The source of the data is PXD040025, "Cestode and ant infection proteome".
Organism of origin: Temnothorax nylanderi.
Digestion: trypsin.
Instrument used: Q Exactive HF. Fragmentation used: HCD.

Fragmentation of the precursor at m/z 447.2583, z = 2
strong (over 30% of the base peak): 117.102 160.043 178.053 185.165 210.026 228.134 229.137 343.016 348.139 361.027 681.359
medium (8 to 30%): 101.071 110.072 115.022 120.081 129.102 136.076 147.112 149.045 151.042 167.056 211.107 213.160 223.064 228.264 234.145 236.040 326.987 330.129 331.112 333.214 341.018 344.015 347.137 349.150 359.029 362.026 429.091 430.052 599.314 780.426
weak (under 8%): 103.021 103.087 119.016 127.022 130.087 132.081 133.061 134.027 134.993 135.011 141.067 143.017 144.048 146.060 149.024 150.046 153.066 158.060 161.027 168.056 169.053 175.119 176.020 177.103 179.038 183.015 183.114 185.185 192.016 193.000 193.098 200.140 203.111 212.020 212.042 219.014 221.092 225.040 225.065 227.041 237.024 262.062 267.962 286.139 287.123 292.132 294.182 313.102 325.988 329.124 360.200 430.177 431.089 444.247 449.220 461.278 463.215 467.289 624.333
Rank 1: IVGYQVSK [confident]
Mass error: +0.3 ppm
Explained intensity: 20%
Precursor neutral mass: 892.502 Da
Assignments: y1+ 147.112, y2+ 234.145, y3+ 333.214, y4+ 461.278, y5+ 624.333, y6+ 681.359, y7+ 780.426, b2+ 213.160, y1-H2O+ 129.102, y1-NH3+ 130.087, y4-NH3+ 444.247, a2+ 185.165, immonium Q 101.071, immonium Y 136.076